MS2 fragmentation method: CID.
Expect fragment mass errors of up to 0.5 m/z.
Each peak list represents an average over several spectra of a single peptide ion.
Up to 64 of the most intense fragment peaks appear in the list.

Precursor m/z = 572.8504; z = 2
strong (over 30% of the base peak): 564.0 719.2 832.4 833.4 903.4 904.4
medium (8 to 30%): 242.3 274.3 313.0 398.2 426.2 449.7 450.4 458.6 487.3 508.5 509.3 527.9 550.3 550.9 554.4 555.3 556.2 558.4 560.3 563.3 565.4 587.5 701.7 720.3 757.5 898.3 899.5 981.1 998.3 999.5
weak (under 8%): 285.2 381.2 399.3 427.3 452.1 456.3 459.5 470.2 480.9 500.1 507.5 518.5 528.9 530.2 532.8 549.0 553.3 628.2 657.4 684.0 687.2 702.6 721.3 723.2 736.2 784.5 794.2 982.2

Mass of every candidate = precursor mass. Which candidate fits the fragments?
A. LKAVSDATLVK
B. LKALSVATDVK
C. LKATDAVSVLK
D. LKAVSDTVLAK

Which one? B, LKALSVATDVK.

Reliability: confident
Fragment annotation:
| m/z | ion |
|---|---|
| 719.2 | y7+ |
| 832.4 | y8+ |
| 903.4 | y9+ |
| 242.3 | b2+ |
| 313.0 | b3+ |
| 426.2 | b4+ |
| 784.5 | b8+ |
| 899.5 | b9+ |
| 450.4 | b9++ |
| 998.3 | b10+ |
| 285.2 | a3+ |
| 398.2 | a4+ |
| 564.0 | p-H2O++ |
| 427.3 | b4+ M+1 |
| 720.3 | y7+ M+1 |
| 833.4 | y8+ M+1 |
| 904.4 | y9+ M+1 |